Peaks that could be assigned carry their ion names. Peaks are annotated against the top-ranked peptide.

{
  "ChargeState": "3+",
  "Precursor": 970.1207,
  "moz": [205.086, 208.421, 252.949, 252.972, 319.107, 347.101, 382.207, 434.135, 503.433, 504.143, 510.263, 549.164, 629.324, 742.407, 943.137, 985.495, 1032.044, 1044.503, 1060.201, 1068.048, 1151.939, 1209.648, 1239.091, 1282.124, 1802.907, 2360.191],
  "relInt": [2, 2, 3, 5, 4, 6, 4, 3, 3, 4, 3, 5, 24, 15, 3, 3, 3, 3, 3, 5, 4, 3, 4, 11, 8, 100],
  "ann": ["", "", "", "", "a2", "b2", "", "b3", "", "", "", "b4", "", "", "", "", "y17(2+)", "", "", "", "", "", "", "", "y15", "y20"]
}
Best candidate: [Carbamidomethyl]-C[Carbamidomethyl]ESDPEAFIGIAC[Carbamidomethyl]EMIPLEVVC[Carbamidomethyl]RR (confidence 35%)
Observed mass: 2907.340 Da

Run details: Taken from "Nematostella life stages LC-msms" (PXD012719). The sample comes from Nematostella vectensis. Digestion protease: trypsin. Acquired on Q Exactive. The software merged each recognised isotope cluster into one peak at charge 1.